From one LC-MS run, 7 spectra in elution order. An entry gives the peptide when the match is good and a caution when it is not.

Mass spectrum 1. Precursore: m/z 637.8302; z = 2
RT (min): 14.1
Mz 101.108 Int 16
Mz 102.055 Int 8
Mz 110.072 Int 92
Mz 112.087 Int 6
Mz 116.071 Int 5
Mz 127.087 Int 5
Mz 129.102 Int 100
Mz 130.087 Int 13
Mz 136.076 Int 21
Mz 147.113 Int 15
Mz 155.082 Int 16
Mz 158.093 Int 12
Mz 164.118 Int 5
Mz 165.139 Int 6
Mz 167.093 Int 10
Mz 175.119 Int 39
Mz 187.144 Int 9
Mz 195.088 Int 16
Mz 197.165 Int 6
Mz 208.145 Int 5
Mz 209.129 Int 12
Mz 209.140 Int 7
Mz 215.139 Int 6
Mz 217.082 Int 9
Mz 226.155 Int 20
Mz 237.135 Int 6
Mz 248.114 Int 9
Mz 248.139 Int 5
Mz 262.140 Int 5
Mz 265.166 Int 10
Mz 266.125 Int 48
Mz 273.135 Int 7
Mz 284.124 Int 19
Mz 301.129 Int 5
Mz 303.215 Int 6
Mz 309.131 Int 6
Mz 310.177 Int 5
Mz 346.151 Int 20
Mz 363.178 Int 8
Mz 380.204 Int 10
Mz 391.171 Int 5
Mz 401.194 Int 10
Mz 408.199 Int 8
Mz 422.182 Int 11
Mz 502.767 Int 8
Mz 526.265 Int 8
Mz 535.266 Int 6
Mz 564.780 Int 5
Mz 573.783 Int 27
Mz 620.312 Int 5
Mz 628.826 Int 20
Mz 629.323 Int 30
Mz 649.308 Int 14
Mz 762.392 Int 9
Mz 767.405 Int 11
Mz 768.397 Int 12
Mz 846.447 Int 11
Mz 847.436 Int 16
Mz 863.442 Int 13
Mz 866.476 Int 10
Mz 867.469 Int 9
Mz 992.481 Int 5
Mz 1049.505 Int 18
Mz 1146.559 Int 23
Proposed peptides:
1. VNGHVQ[+0.9840]LSTYR (65%)
2. other (35%)
Labelled peaks: imm H 110.07, imm R-NH3 112.09, imm Y 136.08, y1-NH3+ 158.09, y1+ 175.12, int(NGH) 309.13, a4+ 380.20, b4-NH3+ 391.17, b4+ 408.20, y8++ 502.77, y4+ 526.27, precursor-H2O++ 628.83, precursor-NH3++ 629.32, y6+ 768.40, y7+ 867.47

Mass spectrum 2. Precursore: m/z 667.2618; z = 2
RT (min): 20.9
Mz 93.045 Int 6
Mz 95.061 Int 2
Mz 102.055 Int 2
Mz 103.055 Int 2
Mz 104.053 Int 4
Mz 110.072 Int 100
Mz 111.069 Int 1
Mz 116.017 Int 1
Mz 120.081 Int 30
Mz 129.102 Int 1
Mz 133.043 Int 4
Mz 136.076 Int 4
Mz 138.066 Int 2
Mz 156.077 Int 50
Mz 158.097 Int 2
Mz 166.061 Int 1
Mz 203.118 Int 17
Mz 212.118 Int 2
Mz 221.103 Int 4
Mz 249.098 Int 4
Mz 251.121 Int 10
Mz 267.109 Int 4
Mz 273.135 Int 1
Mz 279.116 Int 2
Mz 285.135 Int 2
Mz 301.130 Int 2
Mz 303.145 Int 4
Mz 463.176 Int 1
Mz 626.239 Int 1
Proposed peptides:
1. FMEHYYC[+57.0215]FH (98%)
Calculated monoisotopic mass: 1332.5056 Da | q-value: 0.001 | Cleavage: one end was not made by the enzyme
Labelled peaks: imm E 102.06, imm M 104.05, imm H 110.07, imm F 120.08, imm C(cam) 133.04, imm Y 136.08, y1-H2O+ 138.07, y1+ 156.08, int(EH-H2O) 249.10, a2+ 251.12, int(EH) 267.11, int(HY-CO) 273.14, b2+ 279.12, y2-H2O+ 285.14, int(HY) 301.13, y2+ 303.15, y3+ 463.18, y4+ 626.24

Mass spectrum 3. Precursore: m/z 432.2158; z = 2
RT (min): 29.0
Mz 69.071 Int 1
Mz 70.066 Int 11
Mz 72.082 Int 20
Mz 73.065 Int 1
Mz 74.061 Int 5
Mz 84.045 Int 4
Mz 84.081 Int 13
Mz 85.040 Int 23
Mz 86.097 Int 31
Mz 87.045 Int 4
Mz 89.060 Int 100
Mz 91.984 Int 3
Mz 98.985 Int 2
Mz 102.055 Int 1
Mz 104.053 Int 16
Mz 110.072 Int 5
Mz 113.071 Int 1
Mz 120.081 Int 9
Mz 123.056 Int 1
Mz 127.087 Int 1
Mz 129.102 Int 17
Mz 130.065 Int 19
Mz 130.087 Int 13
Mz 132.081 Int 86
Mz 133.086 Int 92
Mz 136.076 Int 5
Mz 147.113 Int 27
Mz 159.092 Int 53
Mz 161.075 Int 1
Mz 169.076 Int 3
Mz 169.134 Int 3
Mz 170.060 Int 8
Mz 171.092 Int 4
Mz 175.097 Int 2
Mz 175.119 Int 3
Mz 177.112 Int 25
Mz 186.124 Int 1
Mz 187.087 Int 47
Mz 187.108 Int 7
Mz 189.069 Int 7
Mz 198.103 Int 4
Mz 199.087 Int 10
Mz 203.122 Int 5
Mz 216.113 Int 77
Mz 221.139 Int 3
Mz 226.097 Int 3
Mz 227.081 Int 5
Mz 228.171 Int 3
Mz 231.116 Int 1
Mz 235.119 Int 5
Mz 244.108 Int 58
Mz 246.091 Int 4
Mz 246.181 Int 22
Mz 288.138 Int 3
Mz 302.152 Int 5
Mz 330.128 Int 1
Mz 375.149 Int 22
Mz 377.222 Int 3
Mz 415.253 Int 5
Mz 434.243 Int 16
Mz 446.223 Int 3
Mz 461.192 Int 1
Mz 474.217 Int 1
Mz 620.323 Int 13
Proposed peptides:
1. GWWGMVK (98%)
Calculated monoisotopic mass: 862.4160 Da | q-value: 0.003 | Cleavage: one end was not made by the enzyme
Labelled peaks: imm V 72.08, imm K-NH3 84.08, imm M 104.05, y1-H2O+ 129.10, y1-NH3+ 130.09, y1+ 147.11, imm W 159.09, a2+ 216.11, b2-H2O+ 226.10, y2-H2O+ 228.17, b2+ 244.11, y2+ 246.18, int(GMV) 288.14, y5-NH3++ 302.15, int(WGM) 375.15, y3+ 377.22, y4+ 434.24, int(WGMV) 474.22, y5+ 620.32

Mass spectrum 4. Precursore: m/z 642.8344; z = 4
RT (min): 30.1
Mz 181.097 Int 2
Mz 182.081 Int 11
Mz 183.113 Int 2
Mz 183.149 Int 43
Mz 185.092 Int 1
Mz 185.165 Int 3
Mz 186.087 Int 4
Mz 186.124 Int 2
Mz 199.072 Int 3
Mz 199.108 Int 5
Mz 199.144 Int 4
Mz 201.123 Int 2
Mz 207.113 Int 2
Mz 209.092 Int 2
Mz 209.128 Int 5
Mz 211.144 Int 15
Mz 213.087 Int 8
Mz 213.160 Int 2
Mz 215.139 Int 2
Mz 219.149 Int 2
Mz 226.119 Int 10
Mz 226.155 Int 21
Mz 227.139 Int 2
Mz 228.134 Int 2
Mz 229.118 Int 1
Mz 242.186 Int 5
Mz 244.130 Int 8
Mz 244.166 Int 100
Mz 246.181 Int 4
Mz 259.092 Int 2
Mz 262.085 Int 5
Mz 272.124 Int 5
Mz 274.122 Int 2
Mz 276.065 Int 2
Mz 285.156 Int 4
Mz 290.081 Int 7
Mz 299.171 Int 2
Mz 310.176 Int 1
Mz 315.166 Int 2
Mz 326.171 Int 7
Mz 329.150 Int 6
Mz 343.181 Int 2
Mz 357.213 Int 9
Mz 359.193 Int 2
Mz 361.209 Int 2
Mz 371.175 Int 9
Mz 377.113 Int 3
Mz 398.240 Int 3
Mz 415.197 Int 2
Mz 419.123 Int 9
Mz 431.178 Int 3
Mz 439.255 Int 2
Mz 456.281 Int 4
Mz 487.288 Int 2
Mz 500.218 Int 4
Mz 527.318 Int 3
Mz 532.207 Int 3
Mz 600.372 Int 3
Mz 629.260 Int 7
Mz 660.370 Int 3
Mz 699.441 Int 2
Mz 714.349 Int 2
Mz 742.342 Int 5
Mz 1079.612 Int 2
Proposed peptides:
1. PLC[+57.0215]EEITC[+57.0215]DKPDILNAVIKDPK (90%)
Calculated monoisotopic mass: 2567.2975 Da | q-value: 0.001
Labelled peaks: a2+ 183.15, int(PD-CO) 185.09, int(VI-CO) 185.17, int(NA) 186.09, int(DI-CO) 201.12, b2+ 211.14, int(PD) 213.09, int(VI) 213.16, int(IT) 215.14, y2-H2O+ 226.16, y2-NH3+ 227.14, int(LN) 228.13, int(DI) 229.12, int(IK) 242.19, int(DK) 244.13, y2+ 244.17, int(EE) 259.09, int(TC[+57.0215]) 262.09, int(LC[+57.0215]) 274.12, int(C[+57.0215]D) 276.07, int(NAV) 285.16, int(C[+57.0215]E) 290.08, int(LNA) 299.17, int(PDI) 326.17, a3+ 343.18, int(IKD) 357.21, y3+ 359.19, b3+ 371.18, int(TC[+57.0215]D) 377.11, int(LNAV) 398.24, int(C[+57.0215]EE) 419.12, int(PDIL) 439.26, int(VIKD) 456.28, y4+ 487.29, b4+ 500.22, int(LC[+57.0215]EE) 532.21, y5+ 600.37, b5+ 629.26, y6+ 699.44, a6+ 714.35, b6+ 742.34

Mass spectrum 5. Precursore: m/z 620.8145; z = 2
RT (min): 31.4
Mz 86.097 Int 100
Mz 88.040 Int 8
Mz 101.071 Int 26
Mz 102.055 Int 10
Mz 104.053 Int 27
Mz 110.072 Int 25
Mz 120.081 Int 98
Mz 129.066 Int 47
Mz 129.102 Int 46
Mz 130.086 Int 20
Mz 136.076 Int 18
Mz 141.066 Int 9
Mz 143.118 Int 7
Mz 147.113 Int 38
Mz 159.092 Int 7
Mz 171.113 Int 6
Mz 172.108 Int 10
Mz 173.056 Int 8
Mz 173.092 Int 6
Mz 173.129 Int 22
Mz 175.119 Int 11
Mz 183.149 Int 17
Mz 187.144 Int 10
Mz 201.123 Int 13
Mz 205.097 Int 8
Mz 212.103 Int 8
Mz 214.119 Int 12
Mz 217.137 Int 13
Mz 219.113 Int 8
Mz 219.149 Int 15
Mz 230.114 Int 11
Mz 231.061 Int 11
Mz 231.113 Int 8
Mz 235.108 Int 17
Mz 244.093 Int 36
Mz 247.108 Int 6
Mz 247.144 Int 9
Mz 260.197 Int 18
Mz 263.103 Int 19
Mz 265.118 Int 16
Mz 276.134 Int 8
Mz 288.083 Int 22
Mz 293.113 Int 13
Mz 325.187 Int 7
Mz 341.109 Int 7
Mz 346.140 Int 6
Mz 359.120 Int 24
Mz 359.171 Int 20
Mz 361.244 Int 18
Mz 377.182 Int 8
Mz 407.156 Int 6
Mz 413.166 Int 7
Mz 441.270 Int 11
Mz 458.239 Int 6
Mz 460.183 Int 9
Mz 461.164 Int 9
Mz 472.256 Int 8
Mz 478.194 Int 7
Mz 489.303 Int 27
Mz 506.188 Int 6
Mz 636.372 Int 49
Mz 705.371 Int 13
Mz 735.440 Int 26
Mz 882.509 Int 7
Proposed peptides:
1. AGDDFVFGATIK (99%)
Calculated monoisotopic mass: 1239.6136 Da | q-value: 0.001 | Cleavage: one end was not made by the enzyme
Labelled peaks: imm L/I 86.10, imm D 88.04, a2+ 101.07, imm F 120.08, b2+ 129.07, y1-H2O+ 129.10, y1-NH3+ 130.09, y1+ 147.11, int(GD) 173.06, int(AT) 173.09, int(FG) 205.10, int(GAT-H2O) 212.10, int(FV-CO) 219.15, int(GAT) 230.11, int(DD) 231.06, int(DF-CO) 235.11, b3+ 244.09, int(FV) 247.14, y2+ 260.20, int(DF) 263.10, int(FGA) 276.13, int(GDD) 288.08, b4-H2O+ 341.11, b4+ 359.12, y3+ 361.24, int(FGAT) 377.18, a5+ 478.19, y5+ 489.30, b5+ 506.19, y6+ 636.37, y7+ 735.44, y8+ 882.51

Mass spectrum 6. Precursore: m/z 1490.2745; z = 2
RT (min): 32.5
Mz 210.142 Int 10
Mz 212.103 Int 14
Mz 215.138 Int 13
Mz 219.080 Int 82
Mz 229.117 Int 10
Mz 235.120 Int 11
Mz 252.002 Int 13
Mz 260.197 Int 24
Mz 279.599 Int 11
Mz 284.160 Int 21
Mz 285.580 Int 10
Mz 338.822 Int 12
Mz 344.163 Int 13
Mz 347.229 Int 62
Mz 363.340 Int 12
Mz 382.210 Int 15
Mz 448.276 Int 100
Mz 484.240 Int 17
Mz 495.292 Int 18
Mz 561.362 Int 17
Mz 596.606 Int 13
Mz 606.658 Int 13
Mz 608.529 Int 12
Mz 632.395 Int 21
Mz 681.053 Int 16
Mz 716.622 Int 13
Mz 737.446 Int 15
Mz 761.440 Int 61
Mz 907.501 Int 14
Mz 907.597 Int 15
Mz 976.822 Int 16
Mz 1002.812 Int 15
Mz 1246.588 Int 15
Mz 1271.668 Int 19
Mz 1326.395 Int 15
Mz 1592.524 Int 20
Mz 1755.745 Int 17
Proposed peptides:
1. M[+15.9949]AGLGLYGHYVRPHVGTYLDEAITSIK as its M+2 isotope (90%)
Calculated monoisotopic mass: 2976.5168 Da | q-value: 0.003
Labelled peaks: b3-CH4SO+ 212.10, int(IT) 215.14, b2+ 219.08, int(LD) 229.12, int(PH) 235.12, y2+ 260.20, y3+ 347.23, b5-CH4SO+ 382.21, y4+ 448.28, b6-CH4SO+ 495.29, y5+ 561.36, y6+ 632.40, y7+ 761.44

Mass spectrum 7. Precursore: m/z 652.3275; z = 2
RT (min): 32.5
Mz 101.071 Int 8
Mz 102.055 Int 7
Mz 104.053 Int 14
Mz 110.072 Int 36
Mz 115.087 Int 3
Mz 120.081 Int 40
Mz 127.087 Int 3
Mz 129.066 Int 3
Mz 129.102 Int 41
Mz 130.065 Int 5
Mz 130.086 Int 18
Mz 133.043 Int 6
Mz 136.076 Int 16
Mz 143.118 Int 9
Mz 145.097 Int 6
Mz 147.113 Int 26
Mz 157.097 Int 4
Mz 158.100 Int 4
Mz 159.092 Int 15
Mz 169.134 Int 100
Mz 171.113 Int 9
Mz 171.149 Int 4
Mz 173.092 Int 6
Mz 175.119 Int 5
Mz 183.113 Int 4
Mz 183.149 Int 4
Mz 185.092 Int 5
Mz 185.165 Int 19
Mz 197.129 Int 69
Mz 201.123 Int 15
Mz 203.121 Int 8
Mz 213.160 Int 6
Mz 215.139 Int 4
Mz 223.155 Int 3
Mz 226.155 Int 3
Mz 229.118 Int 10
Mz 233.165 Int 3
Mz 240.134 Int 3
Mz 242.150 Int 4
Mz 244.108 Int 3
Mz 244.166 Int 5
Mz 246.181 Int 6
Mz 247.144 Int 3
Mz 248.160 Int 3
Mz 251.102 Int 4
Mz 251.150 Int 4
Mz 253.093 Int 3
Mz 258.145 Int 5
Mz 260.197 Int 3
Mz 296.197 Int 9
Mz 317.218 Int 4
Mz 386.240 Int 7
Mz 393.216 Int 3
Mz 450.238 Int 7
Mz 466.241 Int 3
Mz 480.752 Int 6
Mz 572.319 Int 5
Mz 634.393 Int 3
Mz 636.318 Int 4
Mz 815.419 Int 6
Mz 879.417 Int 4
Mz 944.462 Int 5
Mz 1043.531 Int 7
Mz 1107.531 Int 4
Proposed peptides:
1. PVVEGWWGM[+15.9949]VK (99%)
Calculated monoisotopic mass: 1302.6431 Da | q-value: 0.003
Labelled peaks: imm E 102.06, imm M 104.05, y1-H2O+ 129.10, y1-NH3+ 130.09, y1+ 147.11, imm W 159.09, a2+ 169.13, b2+ 197.13, int(VE-CO) 201.12, int(VE) 229.12, int(GW) 244.11, y2+ 246.18, b3+ 296.20, y4-CH4SO+ 386.24, y3+ 393.22, y4+ 450.24, y5-CH4SO+ 572.32, y5+ 636.32, y7-CH4SO+ 815.42, y7+ 879.42, y8-CH4SO+ 944.46, y9-CH4SO+ 1043.53, y9+ 1107.53

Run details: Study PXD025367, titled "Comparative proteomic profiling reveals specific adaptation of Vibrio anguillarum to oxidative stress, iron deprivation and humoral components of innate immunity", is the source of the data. The study examines how the fish pathogen Vibrio anguillarum adapts its proteome to conditions mimicking vibriosis: growth phase, oxidative stress, iron limitation and exposure to salmon serum (complement). Cell pellets and secretomes were profiled by label-free proteomics. Sample conditions: organism: Vibrio anguillarum. For digestion, trypsin was used. Instrument used: Q Exactive. Fragmentation used: HCD.